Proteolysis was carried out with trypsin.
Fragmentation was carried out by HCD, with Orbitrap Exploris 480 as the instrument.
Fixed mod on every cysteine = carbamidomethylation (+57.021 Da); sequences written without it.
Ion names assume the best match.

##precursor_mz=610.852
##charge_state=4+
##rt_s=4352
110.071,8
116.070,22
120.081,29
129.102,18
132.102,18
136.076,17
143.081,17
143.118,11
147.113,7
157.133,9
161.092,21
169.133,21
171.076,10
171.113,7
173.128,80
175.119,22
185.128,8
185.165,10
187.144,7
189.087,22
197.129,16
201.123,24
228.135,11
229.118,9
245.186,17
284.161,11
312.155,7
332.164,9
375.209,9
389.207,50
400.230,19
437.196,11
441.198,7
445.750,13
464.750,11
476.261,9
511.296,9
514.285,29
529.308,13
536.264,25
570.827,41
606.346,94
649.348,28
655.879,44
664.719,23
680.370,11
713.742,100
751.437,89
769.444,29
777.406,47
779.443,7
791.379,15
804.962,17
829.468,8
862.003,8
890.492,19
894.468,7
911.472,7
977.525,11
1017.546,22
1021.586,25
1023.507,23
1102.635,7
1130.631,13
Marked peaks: 175.119 [y1], 529.308 [y5], 400.230 [y7++], 464.750 [y8++], 514.285 [y9++], 570.827 [y10++], 606.346 [y11++], 655.879 [y12++], 769.444 [y15++], 804.962 [y16++], 664.719 [y19+++], 713.742 [y20+++], 751.437 [y21+++], 189.087 [b2], 1017.546 [b10], 1130.631 [b11], 511.296 [y5-H2O], 911.472 [y8-NH3], 171.076 [b2-H2O], 284.161 [b3-H2O], 161.092 [a2], 1102.635 [a11], 143.118 [internal GL-CO], 157.133 [internal LA-CO], 171.113 [internal GL], 173.128 [internal VT-CO], 185.128 [internal LA], 201.123 [internal VT], 228.135 [internal GGL], 229.118 [internal VE], 120.081 [Imm-F]
ID: STLFNRLAGGLVAIVENRPGVTR - 99%
Formula: C107H182N34O31 | Backbone bonds with an ion: 14 of 22 | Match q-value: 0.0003